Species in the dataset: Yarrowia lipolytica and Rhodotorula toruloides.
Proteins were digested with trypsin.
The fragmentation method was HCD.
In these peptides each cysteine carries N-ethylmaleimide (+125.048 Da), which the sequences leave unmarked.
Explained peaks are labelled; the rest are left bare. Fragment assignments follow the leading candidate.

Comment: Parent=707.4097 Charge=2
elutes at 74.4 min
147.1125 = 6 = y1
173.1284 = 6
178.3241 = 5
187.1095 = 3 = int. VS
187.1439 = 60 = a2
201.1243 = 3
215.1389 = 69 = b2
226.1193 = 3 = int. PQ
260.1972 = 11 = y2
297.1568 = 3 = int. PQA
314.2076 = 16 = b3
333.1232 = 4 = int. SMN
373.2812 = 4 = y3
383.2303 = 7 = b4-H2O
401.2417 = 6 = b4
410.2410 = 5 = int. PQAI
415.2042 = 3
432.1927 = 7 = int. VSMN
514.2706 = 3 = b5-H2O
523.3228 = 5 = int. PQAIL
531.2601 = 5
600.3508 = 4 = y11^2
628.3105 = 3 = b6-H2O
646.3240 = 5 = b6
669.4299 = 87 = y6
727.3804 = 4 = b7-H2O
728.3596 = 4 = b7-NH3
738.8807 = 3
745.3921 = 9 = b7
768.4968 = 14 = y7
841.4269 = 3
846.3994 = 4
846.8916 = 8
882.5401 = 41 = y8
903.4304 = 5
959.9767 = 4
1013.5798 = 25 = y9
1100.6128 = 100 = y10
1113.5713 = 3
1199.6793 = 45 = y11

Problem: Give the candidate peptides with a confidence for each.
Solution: TLVSMNVPQAILK
Confidence: secure

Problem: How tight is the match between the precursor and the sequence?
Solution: Calculated m/z 707.4103 implies an error of -0.9 ppm.